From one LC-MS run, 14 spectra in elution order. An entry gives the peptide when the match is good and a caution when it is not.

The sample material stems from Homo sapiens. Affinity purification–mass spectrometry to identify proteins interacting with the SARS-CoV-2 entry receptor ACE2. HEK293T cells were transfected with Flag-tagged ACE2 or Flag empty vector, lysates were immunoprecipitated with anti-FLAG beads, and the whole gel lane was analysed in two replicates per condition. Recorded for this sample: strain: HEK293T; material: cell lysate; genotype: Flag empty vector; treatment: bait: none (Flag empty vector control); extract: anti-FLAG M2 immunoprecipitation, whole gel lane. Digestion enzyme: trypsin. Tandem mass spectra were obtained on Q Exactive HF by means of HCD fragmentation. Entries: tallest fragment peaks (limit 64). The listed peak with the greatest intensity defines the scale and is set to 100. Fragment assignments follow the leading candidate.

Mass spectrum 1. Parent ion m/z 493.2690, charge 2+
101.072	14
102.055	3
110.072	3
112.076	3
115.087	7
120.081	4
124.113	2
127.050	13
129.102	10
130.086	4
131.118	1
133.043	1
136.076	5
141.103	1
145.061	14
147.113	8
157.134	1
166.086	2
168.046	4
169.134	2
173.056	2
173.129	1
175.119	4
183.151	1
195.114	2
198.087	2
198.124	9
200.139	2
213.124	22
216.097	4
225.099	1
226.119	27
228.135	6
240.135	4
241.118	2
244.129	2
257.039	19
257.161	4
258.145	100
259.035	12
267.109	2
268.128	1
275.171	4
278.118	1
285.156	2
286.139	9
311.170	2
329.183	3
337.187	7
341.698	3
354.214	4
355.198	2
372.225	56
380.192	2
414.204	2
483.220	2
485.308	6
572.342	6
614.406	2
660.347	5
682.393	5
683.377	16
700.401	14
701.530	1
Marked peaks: 147.113 y1; 275.171 y2; 372.225 y3; 485.308 y4; 572.342 y5; 700.401 y6; 173.056 b1; 286.139 b2; 414.204 b3; 129.102 y1-H2O; 130.086 y1-NH3; 257.161 y2-H2O; 354.214 y3-H2O; 355.198 y3-NH3; 682.393 y6-H2O; 683.377 y6-NH3; 341.698 y6-H2O^2+; 268.128 b2-H2O; 483.220 b4-H2O; 145.061 a1; 258.145 a2; 198.087 int. QS-H2O; 198.124 int. PQ-CO; 216.097 int. QS; 226.119 int. PQ; 311.170 int. IQS-H2O; 329.183 int. IQS; 101.072 immonium Q
ID: [+57.0215]-DIQSLPQK (0.80) or D[+57.0215]IQSLPQK (0.10)
These differ only in where the modification sits.

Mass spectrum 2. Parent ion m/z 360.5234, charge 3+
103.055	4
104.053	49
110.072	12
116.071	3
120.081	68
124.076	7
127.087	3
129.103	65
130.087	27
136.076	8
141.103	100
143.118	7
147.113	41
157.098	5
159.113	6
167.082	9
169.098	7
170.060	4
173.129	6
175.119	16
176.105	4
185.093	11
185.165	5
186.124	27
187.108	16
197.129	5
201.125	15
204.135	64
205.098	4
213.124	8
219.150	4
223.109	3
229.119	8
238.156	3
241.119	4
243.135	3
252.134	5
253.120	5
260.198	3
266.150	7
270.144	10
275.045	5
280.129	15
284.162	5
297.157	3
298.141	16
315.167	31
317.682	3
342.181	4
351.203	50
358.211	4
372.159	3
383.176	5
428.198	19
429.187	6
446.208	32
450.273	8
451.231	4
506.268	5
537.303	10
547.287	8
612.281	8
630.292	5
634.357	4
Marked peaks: 147.113 y1; 204.135 y2; 351.203 y3; 176.105 y3^2+; 450.273 y4; 537.303 y5; 634.357 y6; 317.682 y6^2+; 186.124 b1; 315.167 b2; 446.208 b3; 630.292 b5; 129.103 y1-H2O; 130.087 y1-NH3; 187.108 y2-NH3; 297.157 b2-H2O; 298.141 b2-NH3; 428.198 b3-H2O; 612.281 b5-H2O; 157.098 int. PS-CO; 167.082 int. PS-H2O; 185.093 int. PS; 205.098 int. FG; 266.150 int. PSV-H2O; 284.162 int. PSV; 104.053 immonium M; 120.081 immonium F
ID: [+57.0215]-KEMPSVFGK (0.55) or K[+57.0215]EMPSVFGK (0.15) or KE[+57.0215]MPSVFGK (0.05)
These differ only in where the modification sits.

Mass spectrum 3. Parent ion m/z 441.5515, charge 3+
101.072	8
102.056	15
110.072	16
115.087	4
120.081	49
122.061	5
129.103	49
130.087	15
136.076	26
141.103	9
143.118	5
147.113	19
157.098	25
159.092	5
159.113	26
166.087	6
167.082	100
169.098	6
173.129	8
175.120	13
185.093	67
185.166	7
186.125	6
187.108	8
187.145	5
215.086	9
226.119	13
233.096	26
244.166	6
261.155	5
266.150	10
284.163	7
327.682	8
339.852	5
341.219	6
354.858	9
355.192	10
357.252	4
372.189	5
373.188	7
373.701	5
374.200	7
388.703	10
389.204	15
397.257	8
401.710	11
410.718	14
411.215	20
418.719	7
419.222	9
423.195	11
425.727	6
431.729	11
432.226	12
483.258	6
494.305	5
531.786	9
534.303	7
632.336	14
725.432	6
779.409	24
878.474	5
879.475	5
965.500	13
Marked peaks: 147.113 y1; 261.155 y2; 632.336 y5; 779.409 y6; 878.474 y7; 965.500 y8; 483.258 y8^2+; 531.786 y9^2+; 354.858 y9^3+; 129.103 y1-H2O; 130.087 y1-NH3; 372.189 y3-H2O; 102.056 a1; 233.096 a2; 266.150 int. PSV-H2O; 284.163 int. PSV; 120.081 immonium F; 355.192 y9^3+ isotope; 879.475 y7 isotope
ID: EMPSVFGK[+57.0215]ENK (0.70)

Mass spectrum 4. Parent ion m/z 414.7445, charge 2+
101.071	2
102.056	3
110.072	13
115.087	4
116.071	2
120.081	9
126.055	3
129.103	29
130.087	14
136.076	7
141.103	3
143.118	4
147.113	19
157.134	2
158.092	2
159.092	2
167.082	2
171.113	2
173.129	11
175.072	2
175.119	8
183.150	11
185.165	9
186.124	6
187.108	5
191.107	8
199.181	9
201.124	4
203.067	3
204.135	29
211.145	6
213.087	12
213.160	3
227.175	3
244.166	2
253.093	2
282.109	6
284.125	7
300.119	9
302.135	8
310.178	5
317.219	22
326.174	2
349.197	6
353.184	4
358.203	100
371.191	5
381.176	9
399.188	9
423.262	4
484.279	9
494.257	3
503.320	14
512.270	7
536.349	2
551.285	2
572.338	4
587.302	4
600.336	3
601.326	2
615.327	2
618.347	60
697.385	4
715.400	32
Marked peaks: 147.113 y1; 204.135 y2; 317.219 y3; 503.320 y5; 618.347 y6; 715.400 y7; 358.203 y7^2+; 211.145 b2; 326.174 b3; 512.270 b5; 129.103 y1-H2O; 130.087 y1-NH3; 186.124 y2-H2O; 187.108 y2-NH3; 600.336 y6-H2O; 601.326 y6-NH3; 697.385 y7-H2O; 349.197 y7-H2O^2+; 494.257 b5-H2O; 183.150 a2; 484.279 a5; 143.118 int. LG-CO; 171.113 int. LG; 175.072 int. N[+0.9840]S-CO; 185.165 int. VL-CO; 203.067 int. N[+0.9840]S; 213.087 int. PN[+0.9840]; 213.160 int. VL; 282.109 int. PN[+0.9840]S-H2O; 284.125 int. N[+0.9840]SV-H2O; 300.119 int. PN[+0.9840]S; 302.135 int. N[+0.9840]SV; 399.188 int. PN[+0.9840]SV
ID: LPN[+0.9840]SVLGK (0.99)
Modified residues: deamidation on N3; Bonds covered: 6 of 7; Residues whose order the peaks leave open: S4-V5

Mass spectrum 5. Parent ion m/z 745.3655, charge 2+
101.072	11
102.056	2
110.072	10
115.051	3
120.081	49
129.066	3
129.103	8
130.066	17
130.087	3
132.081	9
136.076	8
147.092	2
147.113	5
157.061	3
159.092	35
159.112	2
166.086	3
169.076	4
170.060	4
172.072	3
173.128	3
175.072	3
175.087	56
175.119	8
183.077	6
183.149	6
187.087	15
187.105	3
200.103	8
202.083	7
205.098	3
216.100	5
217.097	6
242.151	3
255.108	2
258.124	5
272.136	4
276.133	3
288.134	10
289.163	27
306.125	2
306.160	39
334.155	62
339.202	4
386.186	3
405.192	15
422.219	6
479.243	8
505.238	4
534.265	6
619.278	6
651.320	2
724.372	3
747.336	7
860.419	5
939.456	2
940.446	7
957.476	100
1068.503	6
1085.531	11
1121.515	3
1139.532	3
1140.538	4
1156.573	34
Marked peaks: 175.119 y1; 289.163 y2; 505.238 y4; 619.278 y5; 747.336 y6; 860.419 y7; 957.476 y8; 479.243 y8^2+; 1085.531 y9; 1156.573 y10; 334.155 b2; 405.192 b3; 272.136 y2-NH3; 939.456 y8-H2O; 940.446 y8-NH3; 1068.503 y9-NH3; 534.265 y9-H2O^2+; 1139.532 y10-NH3; 306.160 a2; 200.103 int. AQ; 216.100 int. NT; 242.151 int. LQ; 258.124 int. WA; 339.202 int. QPL; 101.072 immonium Q; 120.081 immonium F; 159.092 immonium W
ID: FWAQPLQNTDNR (0.99)
Modified residues: none; Bonds covered: 9 of 11; Peptide ends: one end was not made by the enzyme; Residues whose order the peaks leave open: F1-W2, T9-D10

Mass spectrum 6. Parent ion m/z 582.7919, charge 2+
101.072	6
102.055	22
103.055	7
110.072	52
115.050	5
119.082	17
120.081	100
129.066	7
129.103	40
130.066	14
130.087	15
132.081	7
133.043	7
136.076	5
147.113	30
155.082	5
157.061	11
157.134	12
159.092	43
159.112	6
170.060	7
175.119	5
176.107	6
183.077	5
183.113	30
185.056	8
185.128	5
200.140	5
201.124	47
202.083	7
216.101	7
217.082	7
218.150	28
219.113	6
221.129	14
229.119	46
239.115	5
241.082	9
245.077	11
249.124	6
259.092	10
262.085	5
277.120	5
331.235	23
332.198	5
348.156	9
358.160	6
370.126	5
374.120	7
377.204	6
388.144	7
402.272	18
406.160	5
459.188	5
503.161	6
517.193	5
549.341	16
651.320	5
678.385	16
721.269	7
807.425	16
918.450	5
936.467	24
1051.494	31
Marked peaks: 147.113 y1; 218.150 y2; 331.235 y3; 402.272 y4; 549.341 y5; 678.385 y6; 807.425 y7; 936.467 y8; 1051.494 y9; 229.119 b2; 358.160 b3; 129.103 y1-H2O; 130.087 y1-NH3; 200.140 y2-H2O; 918.450 y8-H2O; 201.124 a2; 157.134 int. AL-CO; 185.128 int. AL; 217.082 int. DE-CO; 219.113 int. FA; 241.082 int. EE-H2O; 245.077 int. DE; 249.124 int. EF-CO; 259.092 int. EE; 277.120 int. EF; 332.198 int. FAL; 348.156 int. EFA; 374.120 int. DEE; 406.160 int. EEF; 503.161 int. DEEE; 102.055 immonium E; 120.081 immonium F
ID: LDEEEFALAK (0.99)
Modified residues: none; Bonds covered: 9 of 9; Peptide ends: one end was not made by the enzyme; Residues whose order the peaks leave open: none

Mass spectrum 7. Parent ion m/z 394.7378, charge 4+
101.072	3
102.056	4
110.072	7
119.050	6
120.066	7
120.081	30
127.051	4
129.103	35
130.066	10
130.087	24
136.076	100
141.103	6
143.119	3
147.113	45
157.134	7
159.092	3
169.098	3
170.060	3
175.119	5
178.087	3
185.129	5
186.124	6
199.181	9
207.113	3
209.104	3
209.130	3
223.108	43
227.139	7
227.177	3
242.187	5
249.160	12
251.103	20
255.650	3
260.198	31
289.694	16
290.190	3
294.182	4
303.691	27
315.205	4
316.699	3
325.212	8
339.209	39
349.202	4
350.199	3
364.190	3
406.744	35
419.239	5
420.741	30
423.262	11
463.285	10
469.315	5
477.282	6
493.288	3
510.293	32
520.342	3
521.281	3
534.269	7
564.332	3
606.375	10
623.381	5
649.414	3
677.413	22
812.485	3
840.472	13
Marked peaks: 147.113 y1; 260.198 y2; 423.262 y3; 510.293 y4; 255.650 y4^2+; 623.381 y5; 185.129 b2; 469.315 b4; 606.375 b5; 303.691 b5^2+; 677.413 b6; 339.209 b6^2+; 840.472 b7; 420.741 b7^2+; 477.282 b8^2+; 129.103 y1-H2O; 130.087 y1-NH3; 242.187 y2-H2O; 157.134 a2; 649.414 a6; 812.485 a7; 199.181 int. II-CO; 209.104 int. HA; 223.108 int. SY-CO; 227.177 int. II; 251.103 int. SY; 364.190 int. ISY; 493.288 int. AK[+57.0215]VH; 110.072 immonium H; 136.076 immonium Y
ID: LAK[+57.0215]VHAYIISYLK (0.40) or [+57.0215]-LAKVHAYIISYLK (0.20) or LAKVH[+57.0215]AYIISYLK (0.10)
These differ only in where the modification sits.

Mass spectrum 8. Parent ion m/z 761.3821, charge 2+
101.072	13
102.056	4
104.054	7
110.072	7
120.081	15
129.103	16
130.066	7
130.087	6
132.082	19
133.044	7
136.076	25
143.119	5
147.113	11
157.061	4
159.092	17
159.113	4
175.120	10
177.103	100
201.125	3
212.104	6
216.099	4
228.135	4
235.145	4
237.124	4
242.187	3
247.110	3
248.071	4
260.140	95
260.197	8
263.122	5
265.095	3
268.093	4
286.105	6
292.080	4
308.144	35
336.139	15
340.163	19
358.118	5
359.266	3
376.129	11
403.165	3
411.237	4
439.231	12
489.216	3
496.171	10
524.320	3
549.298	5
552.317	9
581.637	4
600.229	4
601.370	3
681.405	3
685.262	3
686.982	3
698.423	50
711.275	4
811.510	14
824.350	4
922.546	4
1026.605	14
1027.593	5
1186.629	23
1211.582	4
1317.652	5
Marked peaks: 147.113 y1; 260.197 y2; 359.266 y3; 601.370 y5; 698.423 y6; 811.510 y7; 1026.605 y9; 1186.629 y10; 336.139 b2; 496.171 b3; 824.350 b6; 129.103 y1-H2O; 130.087 y1-NH3; 242.187 y2-H2O; 922.546 y8-NH3; 177.103 a1; 308.144 a2; 212.104 int. PN; 216.099 int. SQ; 228.135 int. QV; 248.071 int. C[+57.0215]S; 292.080 int. MC[+57.0215]; 340.163 int. PNQ; 358.118 int. C[+57.0215]SQ-H2O; 376.129 int. C[+57.0215]SQ; 439.231 int. PNQV; 489.216 int. C[+57.0215]SQL; 552.317 int. PNQVL; 101.072 immonium Q; 104.054 immonium M; 120.081 immonium F; 133.044 immonium C(cam)
ID: [+57.0215]-FMC[+57.0215]SQLPNQVLK (0.70)

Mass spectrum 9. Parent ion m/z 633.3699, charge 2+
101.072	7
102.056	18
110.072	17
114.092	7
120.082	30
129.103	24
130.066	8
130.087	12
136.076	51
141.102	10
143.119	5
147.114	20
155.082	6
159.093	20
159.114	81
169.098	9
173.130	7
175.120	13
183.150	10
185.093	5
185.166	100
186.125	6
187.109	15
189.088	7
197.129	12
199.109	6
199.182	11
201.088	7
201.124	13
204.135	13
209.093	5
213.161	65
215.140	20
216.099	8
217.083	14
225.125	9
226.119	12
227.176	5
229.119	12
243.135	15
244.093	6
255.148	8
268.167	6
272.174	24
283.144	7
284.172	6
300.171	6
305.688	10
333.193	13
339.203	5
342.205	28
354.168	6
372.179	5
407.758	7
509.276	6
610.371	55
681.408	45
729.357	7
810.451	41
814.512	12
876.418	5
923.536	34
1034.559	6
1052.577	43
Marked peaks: no ion series assigned
ID: no reliable match

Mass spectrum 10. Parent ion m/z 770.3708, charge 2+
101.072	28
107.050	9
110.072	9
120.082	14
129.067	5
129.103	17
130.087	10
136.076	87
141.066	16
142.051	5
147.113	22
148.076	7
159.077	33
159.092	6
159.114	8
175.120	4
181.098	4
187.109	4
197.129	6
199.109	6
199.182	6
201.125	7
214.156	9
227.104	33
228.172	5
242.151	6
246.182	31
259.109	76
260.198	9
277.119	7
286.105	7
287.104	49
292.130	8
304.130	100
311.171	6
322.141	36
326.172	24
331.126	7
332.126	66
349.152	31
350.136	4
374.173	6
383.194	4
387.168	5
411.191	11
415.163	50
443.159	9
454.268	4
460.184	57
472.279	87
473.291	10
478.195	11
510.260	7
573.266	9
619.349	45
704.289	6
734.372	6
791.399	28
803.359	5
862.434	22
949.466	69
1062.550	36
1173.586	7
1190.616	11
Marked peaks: 147.113 y1; 246.182 y2; 472.279 y4; 619.349 y5; 734.372 y6; 791.399 y7; 862.434 y8; 949.466 y9; 1062.550 y10; 1190.616 y11; 350.136 b2; 478.195 b3; 129.103 y1-H2O; 130.087 y1-NH3; 228.172 y2-H2O; 454.268 y4-H2O; 1173.586 y11-NH3; 332.126 b2-H2O; 460.184 b3-H2O; 573.266 b4-H2O; 159.077 a1; 322.141 a2; 129.067 int. AG; 199.109 int. PE-CO; 201.125 int. IS; 214.156 int. QI-CO; 227.104 int. PE; 242.151 int. QI; 292.130 int. YQ; 326.172 int. PEV; 331.126 int. SAGD; 374.173 int. FPE; 101.072 immonium Q; 120.082 immonium F; 136.076 immonium Y
ID: E[+57.0215]YQISAGDFPEVK (0.55) or [+57.0215]-EYQISAGDFPEVK (0.10)
These differ only in where the modification sits.

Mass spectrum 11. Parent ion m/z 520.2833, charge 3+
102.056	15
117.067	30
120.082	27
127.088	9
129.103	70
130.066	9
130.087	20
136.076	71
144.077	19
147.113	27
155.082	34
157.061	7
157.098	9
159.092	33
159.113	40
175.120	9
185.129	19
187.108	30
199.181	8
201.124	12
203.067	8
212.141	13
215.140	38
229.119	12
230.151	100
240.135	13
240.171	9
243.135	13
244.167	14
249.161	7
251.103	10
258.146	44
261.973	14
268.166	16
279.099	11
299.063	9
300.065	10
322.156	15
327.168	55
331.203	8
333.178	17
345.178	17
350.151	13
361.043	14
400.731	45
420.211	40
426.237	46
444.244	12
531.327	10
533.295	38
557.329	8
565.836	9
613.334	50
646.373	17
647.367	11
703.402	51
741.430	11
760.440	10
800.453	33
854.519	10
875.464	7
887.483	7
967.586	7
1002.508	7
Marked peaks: 147.113 y1; 333.178 y3; 420.211 y4; 533.295 y5; 646.373 y6; 703.402 y7; 800.453 y8; 400.731 y8^2+; 887.483 y9; 1002.508 y10; 258.146 b2; 345.178 b3; 444.244 b4; 557.329 b5; 129.103 y1-H2O; 130.087 y1-NH3; 240.135 b2-H2O; 327.168 b3-H2O; 426.237 b4-H2O; 117.067 a1; 230.151 a2; 127.088 int. PG-CO; 155.082 int. PG; 159.113 int. SV-CO; 187.108 int. SV; 201.124 int. IS; 203.067 int. DS; 229.119 int. ID; 268.166 int. PGI; 102.056 immonium E
ID: [+57.0215]-SISVIDSPGILSGEK (0.75)

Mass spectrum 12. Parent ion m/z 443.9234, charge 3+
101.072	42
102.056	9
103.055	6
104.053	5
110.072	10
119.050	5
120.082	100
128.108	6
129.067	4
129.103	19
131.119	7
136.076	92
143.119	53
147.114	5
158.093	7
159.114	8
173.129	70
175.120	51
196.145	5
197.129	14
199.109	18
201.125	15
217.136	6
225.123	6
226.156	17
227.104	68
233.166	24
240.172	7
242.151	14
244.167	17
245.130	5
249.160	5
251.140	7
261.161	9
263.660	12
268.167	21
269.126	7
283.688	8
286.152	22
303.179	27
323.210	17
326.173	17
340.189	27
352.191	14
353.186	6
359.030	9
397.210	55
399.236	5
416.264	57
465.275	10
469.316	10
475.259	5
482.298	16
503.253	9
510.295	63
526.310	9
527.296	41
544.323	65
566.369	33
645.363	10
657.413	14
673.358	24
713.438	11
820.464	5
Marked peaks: 175.120 y1; 303.179 y2; 416.264 y3; 544.323 y4; 657.413 y5; 820.464 y6; 268.167 b2; 397.210 b3; 510.295 b4; 673.358 b5; 158.093 y1-NH3; 286.152 y2-NH3; 399.236 y3-NH3; 526.310 y4-H2O; 527.296 y4-NH3; 143.119 a1; 240.172 a2; 482.298 a4; 645.363 a5; 199.109 int. PE-CO; 227.104 int. PE; 242.151 int. IQ; 340.189 int. PEI; 503.253 int. PEIY; 101.072 immonium Q; 102.056 immonium E; 136.076 immonium Y
ID: [+57.0215]-LPEIYIQLQR (0.70)

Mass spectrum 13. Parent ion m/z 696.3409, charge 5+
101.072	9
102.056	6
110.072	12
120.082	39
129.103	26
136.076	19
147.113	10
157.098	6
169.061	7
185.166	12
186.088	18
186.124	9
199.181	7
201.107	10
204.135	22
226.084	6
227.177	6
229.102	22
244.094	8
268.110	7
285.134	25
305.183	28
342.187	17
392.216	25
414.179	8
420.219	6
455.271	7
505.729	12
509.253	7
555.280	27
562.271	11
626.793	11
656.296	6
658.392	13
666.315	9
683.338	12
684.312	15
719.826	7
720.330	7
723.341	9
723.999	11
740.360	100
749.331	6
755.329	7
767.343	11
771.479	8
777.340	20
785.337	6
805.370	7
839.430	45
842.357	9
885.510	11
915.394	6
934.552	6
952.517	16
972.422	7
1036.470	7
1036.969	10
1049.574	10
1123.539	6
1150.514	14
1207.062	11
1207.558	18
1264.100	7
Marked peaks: 147.113 y1; 204.135 y2; 305.183 y3; 392.216 y4; 555.280 y5; 683.338 y6; 740.360 y7; 839.430 y8; 420.219 y8^2+; 952.517 y9; 285.134 b2; 414.179 b3; 755.329 b5; 842.357 b6; 505.729 b8^2+; 1123.539 b9; 562.271 b9^2+; 626.793 b10^2+; 684.312 b11^2+; 719.826 b12^2+; 777.340 b13^2+; 915.394 b15^2+; 972.422 b16^2+; 1036.470 b17^2+; 1150.514 b19^2+; 767.343 b19^3+; 1207.062 b20^2+; 129.103 y1-H2O; 186.124 y2-H2O; 666.315 y6-NH3; 723.341 y7-NH3; 157.098 int. VG; 186.088 int. GQ; 199.181 int. IL-CO; 201.107 int. PM-CO; 226.084 int. EN-H2O; 227.177 int. IL; 229.102 int. PM; 244.094 int. EN; 342.187 int. PMI; 455.271 int. PMIL; 101.072 immonium Q; 102.056 immonium E; 110.072 immonium H; 120.082 immonium F; 136.076 immonium Y; 720.330 b12^2+ isotope; 1036.969 b17^2+ isotope; 1207.558 b20^2+ isotope
ID: FHEFH[+57.0215]SPALEDADFENKPMILLVGQYSTGK (0.70)

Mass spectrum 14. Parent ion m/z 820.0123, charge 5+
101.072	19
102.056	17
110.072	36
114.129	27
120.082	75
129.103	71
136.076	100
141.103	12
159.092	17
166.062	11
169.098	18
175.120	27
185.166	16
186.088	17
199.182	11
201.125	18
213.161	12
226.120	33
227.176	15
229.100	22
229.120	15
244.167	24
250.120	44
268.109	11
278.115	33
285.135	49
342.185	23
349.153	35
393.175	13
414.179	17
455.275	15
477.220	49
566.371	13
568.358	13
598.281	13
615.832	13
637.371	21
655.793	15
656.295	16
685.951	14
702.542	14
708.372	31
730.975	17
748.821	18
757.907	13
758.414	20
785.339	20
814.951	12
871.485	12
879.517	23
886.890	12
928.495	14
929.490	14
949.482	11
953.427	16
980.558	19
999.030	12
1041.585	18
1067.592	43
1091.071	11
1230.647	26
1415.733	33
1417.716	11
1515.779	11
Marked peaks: 175.120 y1; 637.371 y5; 879.517 y7; 980.558 y8; 1067.592 y9; 1230.647 y10; 615.832 y10^2+; 1415.733 y12; 708.372 y12^2+; 757.907 y13^2+; 1041.585 y18^2+; 929.490 y24^3+; 1515.779 y26^2+; 285.135 b2; 414.179 b3; 785.339 b6; 393.175 b6^2+; 953.427 b8; 477.220 b8^2+; 598.281 b10^2+; 655.793 b11^2+; 748.821 b13^2+; 886.890 b15^2+; 141.103 int. PA-CO; 169.098 int. PA; 185.166 int. LV-CO; 186.088 int. GQ; 199.182 int. IL-CO; 213.161 int. LV; 227.176 int. IL; 229.100 int. PM; 342.185 int. PMI; 349.153 int. GQY; 455.275 int. PMIL; 568.358 int. PMILL; 101.072 immonium Q; 102.056 immonium E; 110.072 immonium H; 120.082 immonium F; 136.076 immonium Y; 656.295 b11^2+ isotope; 758.414 y13^2+ isotope
ID: FHEFHSPALEDADFENKPMILLVGQYSTGK[+57.0215]TTFIR (0.75)